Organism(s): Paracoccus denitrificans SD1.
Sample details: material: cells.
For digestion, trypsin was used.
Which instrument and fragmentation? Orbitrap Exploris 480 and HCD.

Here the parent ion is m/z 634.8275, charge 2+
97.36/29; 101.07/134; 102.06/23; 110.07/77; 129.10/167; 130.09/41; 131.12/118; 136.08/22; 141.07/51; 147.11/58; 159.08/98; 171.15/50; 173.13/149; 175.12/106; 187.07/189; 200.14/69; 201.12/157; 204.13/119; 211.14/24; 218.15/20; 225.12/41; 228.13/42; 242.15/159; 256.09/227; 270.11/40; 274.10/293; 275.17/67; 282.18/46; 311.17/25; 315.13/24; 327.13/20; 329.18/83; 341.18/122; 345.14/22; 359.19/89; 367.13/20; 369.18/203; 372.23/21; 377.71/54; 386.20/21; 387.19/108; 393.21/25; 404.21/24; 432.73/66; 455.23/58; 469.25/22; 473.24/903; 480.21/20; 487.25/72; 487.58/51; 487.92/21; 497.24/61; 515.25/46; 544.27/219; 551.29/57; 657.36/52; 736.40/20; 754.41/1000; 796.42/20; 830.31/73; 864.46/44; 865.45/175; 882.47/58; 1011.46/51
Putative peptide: GESLQPLAPGDGK (firm)
Mods: none
Calculated monoisotopic mass: 1267.6408 Da
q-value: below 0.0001
Protein match: Outer membrane efflux protein (Pden_2411, A1B4Q5)
Position in protein: 53-65
Protein's organism: Paracoccus denitrificans
Precursor neutral mass: 1267.640 Da
Explained peaks: 147.11 is y1 | 204.13 is y2 | 473.24 is y5 | 544.27 is y6 | 657.36 is y7 | 329.18 is y7++ | 754.41 is y8 | 377.71 is y8++ | 882.47 is y9 | 187.07 is b2 | 274.10 is b3 | 387.19 is b4 | 515.25 is b5 | 796.42 is b8 | 129.10 is y1-H2O | 130.09 is y1-NH3 | 455.23 is y5-H2O | 736.40 is y8-H2O | 864.46 is y9-H2O | 865.45 is y9-NH3 | 432.73 is y9-H2O++ | 256.09 is b3-H2O | 369.18 is b4-H2O | 497.24 is b5-H2O | 159.08 is a2 | 359.19 is a4 | 173.13 is internal SL-CO | 201.12 is internal SL | 211.14 is internal PL | 242.15 is internal LQ | 270.11 is internal PGD | 282.18 is internal PLA | 327.13 is internal PGDG | 551.29 is internal PLAPGD | 101.07 is imm(Q) | 102.06 is imm(E)